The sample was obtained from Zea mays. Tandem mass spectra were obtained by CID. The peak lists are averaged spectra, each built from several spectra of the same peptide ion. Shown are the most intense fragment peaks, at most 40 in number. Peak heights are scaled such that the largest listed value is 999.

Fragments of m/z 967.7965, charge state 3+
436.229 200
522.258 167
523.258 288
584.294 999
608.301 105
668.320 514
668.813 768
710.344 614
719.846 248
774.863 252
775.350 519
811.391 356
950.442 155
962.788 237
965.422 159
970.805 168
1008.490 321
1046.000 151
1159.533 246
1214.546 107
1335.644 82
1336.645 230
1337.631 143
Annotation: 584.294 = b5 | 668.813 = y12²⁺ M+1 | 710.344 = y6 | 668.320 = y12²⁺ | 811.391 = y7 | 1008.490 = b9 | 774.863 = y14-NH3²⁺ | 1159.533 = y22²⁺ | 1336.645 = b13 | 522.258 = y4 | 1337.631 = b13 M+1 | 1214.546 = y23-H2O²⁺ | 1335.644 = y12
Call: VEVQQPPTEAADATEPAEQVTSTSPYR
P(correct): 90%
Modified residues: none; Formula: C123H193N33O48; Explained intensity: 68%; Stretches of unproven order: V1-Q5, P6-E9, A10-A13, T14-E15, P16-V20, S22-T23, S24-R27